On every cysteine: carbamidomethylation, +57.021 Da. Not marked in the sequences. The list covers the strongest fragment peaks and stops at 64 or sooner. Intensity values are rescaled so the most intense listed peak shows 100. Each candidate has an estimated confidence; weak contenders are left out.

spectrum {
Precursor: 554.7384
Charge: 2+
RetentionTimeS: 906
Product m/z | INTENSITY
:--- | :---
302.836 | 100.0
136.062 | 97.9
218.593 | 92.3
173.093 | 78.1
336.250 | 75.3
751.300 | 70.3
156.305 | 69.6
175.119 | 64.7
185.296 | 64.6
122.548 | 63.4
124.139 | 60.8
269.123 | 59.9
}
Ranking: {"TAANSDQMDR": "90%"}
Chemical formula: C41H69N15O19S | Mass error: +0.7 ppm | Intensity explained: 24% | Bonds covered: 3 of 9 | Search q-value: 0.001 | From protein: DNA-binding dual transcriptional regulator OmpR (ompR, B4EZJ3) | Taxon: Proteus mirabilis | Neutral mass: 1107.462 Da
Peak labels: 175.119 y1; 751.300 y6; 173.093 b2

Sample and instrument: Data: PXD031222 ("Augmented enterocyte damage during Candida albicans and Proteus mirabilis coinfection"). Species listed for the study: Candida albicans and Proteus mirabilis HI4320. Digestion was done with trypsin. Instrument for these spectra: Q Exactive HF.